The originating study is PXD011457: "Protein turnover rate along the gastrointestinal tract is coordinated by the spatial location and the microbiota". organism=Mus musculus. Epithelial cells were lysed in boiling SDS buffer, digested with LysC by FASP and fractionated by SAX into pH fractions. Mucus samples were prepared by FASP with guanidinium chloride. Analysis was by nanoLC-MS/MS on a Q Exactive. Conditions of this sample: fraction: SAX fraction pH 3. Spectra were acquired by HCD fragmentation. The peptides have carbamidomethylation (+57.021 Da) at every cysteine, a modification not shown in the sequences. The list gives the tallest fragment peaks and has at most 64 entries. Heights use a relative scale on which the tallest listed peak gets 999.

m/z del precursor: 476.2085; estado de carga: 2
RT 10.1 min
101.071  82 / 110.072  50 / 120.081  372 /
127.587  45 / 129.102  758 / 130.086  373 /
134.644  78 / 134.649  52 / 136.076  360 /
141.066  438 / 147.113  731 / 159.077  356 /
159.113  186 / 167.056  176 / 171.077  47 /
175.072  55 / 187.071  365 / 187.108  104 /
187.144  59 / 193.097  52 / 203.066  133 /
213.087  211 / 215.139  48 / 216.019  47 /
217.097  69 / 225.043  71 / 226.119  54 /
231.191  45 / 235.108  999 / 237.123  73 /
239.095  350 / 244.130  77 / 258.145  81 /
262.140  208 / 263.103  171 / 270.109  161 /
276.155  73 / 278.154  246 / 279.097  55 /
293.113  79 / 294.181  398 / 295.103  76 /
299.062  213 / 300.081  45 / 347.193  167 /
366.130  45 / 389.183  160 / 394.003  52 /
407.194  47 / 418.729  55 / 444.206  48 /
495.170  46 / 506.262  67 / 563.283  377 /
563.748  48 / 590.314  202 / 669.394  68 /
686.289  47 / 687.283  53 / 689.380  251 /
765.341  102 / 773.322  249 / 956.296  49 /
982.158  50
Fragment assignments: 147.113 -> y(1) | 294.181 -> y(2) | 506.262 -> y(4) | 563.283 -> y(5) | 765.341 -> y(7) | 187.071 -> b(2) | 129.102 -> y(1)-18 | 130.086 -> y(1)-17 | 159.077 -> a(2) | 270.109 -> internal-DGP | 120.081 -> Imm-F
Peptide: ADSDGPDFK
Probability correct: 0.98
Calculated monoisotopic mass: 950.3981 Da; Mass error: +4.5 ppm; Intensity explained: 37%; Bond coverage: 5 of 8; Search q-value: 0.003; Stretches of unproven order: A1-D2, S3-D4, P6-D7